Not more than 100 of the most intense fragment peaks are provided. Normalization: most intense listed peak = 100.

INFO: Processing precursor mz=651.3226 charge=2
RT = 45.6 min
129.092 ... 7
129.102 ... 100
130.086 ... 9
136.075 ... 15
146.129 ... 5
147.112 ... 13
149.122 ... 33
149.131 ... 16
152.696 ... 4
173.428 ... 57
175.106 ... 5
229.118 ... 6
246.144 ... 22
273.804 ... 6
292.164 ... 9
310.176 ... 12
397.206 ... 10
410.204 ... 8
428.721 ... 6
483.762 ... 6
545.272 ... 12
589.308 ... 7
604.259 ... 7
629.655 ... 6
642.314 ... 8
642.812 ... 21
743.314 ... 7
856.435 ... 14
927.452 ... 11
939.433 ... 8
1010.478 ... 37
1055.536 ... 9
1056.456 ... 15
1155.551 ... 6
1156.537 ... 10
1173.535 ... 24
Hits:
1. KYAEENGISYK 0.99
Elemental formula: C58H88N14O20; Monoisotopic mass: 1300.6299 Da; Bond coverage: 6 of 10; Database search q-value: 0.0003; Source protein: Basic membrane protein (CLOSTASPAR_02730, C0D0E4); Residues: 97-107
Annotated peaks:
mz,ion
129.102,y1-H2O
1010.478,y9
1173.535,y10
642.812,precursor-NH3++
136.075,imm Y
147.112,y1
310.176,y2
397.206,y3
292.164,b2
130.086,y1-NH3
642.314,precursor-H2O++
939.433,y8
604.259,b5-NH3

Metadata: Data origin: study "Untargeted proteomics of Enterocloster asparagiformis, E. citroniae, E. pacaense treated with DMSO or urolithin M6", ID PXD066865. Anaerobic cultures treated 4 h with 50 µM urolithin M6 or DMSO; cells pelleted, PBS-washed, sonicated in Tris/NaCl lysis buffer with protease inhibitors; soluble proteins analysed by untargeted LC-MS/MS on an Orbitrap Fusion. Sample conditions: material: cell lysate; treatment: vehicle (DMSO); time: 4 h. Cleaved with trypsin. Data were collected on Orbitrap Fusion.